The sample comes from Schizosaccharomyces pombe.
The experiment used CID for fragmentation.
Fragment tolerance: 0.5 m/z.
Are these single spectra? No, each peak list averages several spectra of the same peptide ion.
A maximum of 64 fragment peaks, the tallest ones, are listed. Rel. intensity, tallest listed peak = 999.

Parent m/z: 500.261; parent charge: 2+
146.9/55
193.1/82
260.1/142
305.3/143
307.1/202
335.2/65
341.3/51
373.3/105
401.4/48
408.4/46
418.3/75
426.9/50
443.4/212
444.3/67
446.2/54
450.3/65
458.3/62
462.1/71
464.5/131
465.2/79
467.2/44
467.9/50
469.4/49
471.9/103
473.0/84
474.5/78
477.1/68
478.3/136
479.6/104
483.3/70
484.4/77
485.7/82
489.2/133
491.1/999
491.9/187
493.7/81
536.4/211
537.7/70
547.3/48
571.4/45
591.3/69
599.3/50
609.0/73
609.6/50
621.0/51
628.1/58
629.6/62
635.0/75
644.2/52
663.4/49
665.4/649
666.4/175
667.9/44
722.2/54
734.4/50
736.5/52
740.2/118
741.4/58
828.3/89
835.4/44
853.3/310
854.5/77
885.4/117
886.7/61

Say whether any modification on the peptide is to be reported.
Negative.

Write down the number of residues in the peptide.
Peptide length = 9 residues.

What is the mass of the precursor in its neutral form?
That works out to 998.507 Da: (m/z − 1.00728) × 2.

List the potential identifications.
1. GGGYEYLLK - 0.99

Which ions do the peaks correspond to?
146.9 = y1 +K, 260.1 = y2 +L, 373.3 = y3 +L, 536.4 = y4 +Y, 665.4 = y5 +E, 828.3 = y6 +Y, 885.4 = y7 +G, 443.4 = y7^2+, 471.9 = y8^2+ +G, 335.2 = b4, 740.2 = b7 +EYL, 853.3 = b8 +L, 446.2 = b5-18, 722.2 = b7-18, 835.4 = b8-18, 307.1 = a4, 491.1 = precursor-18^2+, 666.4 = y5 isotope

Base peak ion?
At m/z 491.1 the ion is precursor-18^2+, which denotes the whole peptide after loss of water.

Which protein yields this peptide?
Chromatin-associated protein swi6 (swi6, P40381), residues 95 to 103.

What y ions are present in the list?
y1, y2, y3, y4, y5, y6, y7 and y8.

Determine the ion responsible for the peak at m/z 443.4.
The ion y7^2+ accounts for m/z 443.4: the last 7 residues (GYEYLLK), charge 2+.